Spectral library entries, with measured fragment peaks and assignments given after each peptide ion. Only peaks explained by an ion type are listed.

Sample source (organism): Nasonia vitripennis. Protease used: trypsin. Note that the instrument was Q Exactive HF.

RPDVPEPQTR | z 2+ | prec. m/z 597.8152
84.045 | 85 Imm-E-H2O,
101.071 | 78 Imm-Q,
102.055 | 78 Imm-E,
157.108 | 335 y1-H2O,
175.119 | 332 y1,
254.160 | 286 b2,
259.140 | 61 y2-NH3,
369.187 | 995 b3,
468.256 | 209 b4,
484.251 | 146 y4-NH3,
501.279 | 675 y4,
588.808 | 461 parent-H2O 2+,
589.303 | 999 parent-NH3 2+,
694.349 | 661 b6,
727.375 | 302 y6,
826.440 | 978 y7,
924.435 | 147 y8-NH3,
941.466 | 176 y8,
1038.512 | 218 y9
Est. probability: 99%

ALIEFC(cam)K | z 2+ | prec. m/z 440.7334
84.045 | 32 Imm-E-H2O,
84.081 | 44 Imm-K-NH3,
86.097 | 999 Imm-L/I,
102.055 | 20 Imm-E,
120.081 | 95 Imm-F,
129.102 | 89 y1-H2O,
130.086 | 30 y1-NH3,
133.043 | 29 Imm-C(cam),
147.113 | 66 y1,
157.133 | 499 a2,
185.128 | 183 b2,
199.179 | 51 internal-LI-CO,
227.174 | 14 internal-LI,
243.134 | 53 internal-IE,
289.131 | 10 y2-H2O,
307.142 | 126 y2,
308.104 | 25 internal-FC(cam),
348.671 | 25 y5 2+,
390.202 | 24 internal-IEF,
454.211 | 160 y3,
565.239 | 36 y4-H2O,
583.252 | 124 y4,
696.334 | 107 y5
Est. probability: 99%

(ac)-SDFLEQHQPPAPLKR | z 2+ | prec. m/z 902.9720
175.119 | 191 y1,
266.124 | 66 internal-QH,
364.151 | 55 a3,
392.145 | 191 b3,
394.184 | 25 internal-QHQ,
505.228 | 183 b4,
513.350 | 89 y4,
522.308 | 25 y9 2+,
577.826 | 30 y10-NH3 2+,
586.339 | 30 y10 2+,
604.380 | 51 internal-PPAPLK,
634.269 | 80 b5,
650.857 | 26 y11 2+,
681.441 | 65 y6,
761.471 | 36 y7-NH3,
778.492 | 999 y7,
780.936 | 100 y13 2+,
871.392 | 43 a7,
893.969 | 64 parent-H2O 2+,
894.459 | 159 parent-NH3 2+,
899.387 | 122 b7,
906.551 | 190 y8,
999.453 | 45 a8,
1009.443 | 25 b8-H2O,
1027.446 | 362 b8,
1043.615 | 137 y9,
1171.665 | 63 y10,
1292.590 | 49 b11,
1300.719 | 73 y11
Est. probability: 99%

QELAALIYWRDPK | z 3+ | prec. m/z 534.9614
129.102 | 321 y1-H2O,
130.086 | 92 y1-NH3,
136.076 | 169 Imm-Y,
147.113 | 244 y1,
157.134 | 69 internal-LA-CO,
159.091 | 61 Imm-W,
185.128 | 76 internal-LA,
213.087 | 47 internal-DP,
226.155 | 183 y2-H2O,
230.113 | 67 a2,
240.098 | 153 b2-H2O,
241.081 | 70 b2-NH3,
244.166 | 999 y2,
256.166 | 70 internal-LAA,
258.108 | 70 b2,
342.679 | 47 y5-NH3 2+,
353.183 | 76 b3-H2O,
354.166 | 165 b3-NH3,
424.218 | 73 b4-H2O,
425.202 | 102 b4-NH3,
495.258 | 97 b5-H2O,
496.246 | 66 b5-NH3,
608.343 | 78 b6-H2O,
616.844 | 51 y10 2+,
617.349 | 53 y10 2+ 13C,
621.278 | 134 internal-YWRD,
671.352 | 324 b11-H2O 2+,
680.357 | 41 b11 2+,
701.370 | 88 y5,
864.436 | 168 y6,
977.516 | 69 y7
Est. probability: 99%

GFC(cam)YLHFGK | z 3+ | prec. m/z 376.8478
84.081 | 151 Imm-K-NH3,
86.097 | 381 Imm-L/I,
110.071 | 137 Imm-H,
120.081 | 999 Imm-F,
129.102 | 215 y1-H2O,
130.086 | 82 y1-NH3,
133.043 | 148 Imm-C(cam),
136.075 | 135 Imm-Y,
147.112 | 99 y1,
177.102 | 677 a2,
186.123 | 33 y2-H2O,
187.107 | 16 y2-NH3,
204.134 | 103 y2,
205.097 | 73 b2,
244.634 | 30 y4 2+,
251.150 | 46 internal-LH,
285.134 | 50 internal-HF,
296.105 | 222 internal-C(cam)Y-CO,
324.100 | 63 internal-C(cam)Y,
351.202 | 190 y3,
382.704 | 32 y6 2+,
398.217 | 43 internal-LHF,
414.213 | 14 internal-YLH,
437.185 | 12 internal-C(cam)YL,
454.209 | 67 y7-NH3 2+,
462.721 | 92 y7 2+,
470.246 | 15 y4-H2O,
488.259 | 132 y4,
574.239 | 16 internal-C(cam)YLH,
601.345 | 128 y5,
764.405 | 36 y6
Est. probability: 99%